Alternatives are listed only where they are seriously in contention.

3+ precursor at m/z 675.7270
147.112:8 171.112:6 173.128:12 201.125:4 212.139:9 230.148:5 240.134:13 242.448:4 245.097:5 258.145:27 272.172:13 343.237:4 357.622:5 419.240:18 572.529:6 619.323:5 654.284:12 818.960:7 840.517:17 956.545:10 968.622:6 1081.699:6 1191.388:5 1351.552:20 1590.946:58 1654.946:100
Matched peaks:
- y15, 1654.946
- y15-CH4SO, 1590.946
- b3, 258.145
- y8, 840.517
- b3-H2O, 240.134
- internal SL-CO, 173.128
- y18^2+, 956.545
- y1, 147.112
- b2, 171.112
- y9, 968.622
- y10, 1081.699
- a3, 230.148
- internal PM(ox), 245.097
- internal SL, 201.125
Possible identities:
  LGSLPM(ox)SEILKPVIALAEK	fairly high, 90%
Mods: oxidation on M6; Theoretical neutral mass: 2024.1592 Da; Share of listed intensity explained: 72%; Bonds covered: 8 of 18; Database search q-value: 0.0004; Protein's organism: Flavobacterium johnsoniae

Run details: Organism of origin: Flavobacterium johnsoniae. The protease used was trypsin. Instrument | Q Exactive Plus. The peak lists were processed by MaxQuant, which moves fragments of known charge to their 1+ m/z.